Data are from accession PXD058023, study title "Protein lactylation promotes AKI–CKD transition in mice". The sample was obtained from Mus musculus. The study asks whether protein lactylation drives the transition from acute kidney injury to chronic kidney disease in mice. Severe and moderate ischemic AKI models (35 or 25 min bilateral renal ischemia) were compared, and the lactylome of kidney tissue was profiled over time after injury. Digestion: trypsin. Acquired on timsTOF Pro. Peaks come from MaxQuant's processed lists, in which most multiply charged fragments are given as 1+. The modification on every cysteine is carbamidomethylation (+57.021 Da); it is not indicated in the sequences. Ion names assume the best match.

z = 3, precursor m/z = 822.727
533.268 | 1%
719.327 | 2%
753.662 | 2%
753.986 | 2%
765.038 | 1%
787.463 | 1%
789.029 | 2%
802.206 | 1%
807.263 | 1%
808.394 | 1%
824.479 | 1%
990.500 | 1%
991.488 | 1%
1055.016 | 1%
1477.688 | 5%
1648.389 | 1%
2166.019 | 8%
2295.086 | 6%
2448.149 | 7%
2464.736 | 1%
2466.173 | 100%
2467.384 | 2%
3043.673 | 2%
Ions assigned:
- y_5, 533.27
- y_7, 719.33
- y_9, 990.50
- y_18 2+, 1055.02
- y_19, 2166.02
- precursor, 2466.17
Proposed peptides:
#1 ATQGGFSDLHYWIGK[hydroxyisobutyryl]DASAEAR (35%)
#2 other (65%)
Precursor neutral mass: 2465.159 Da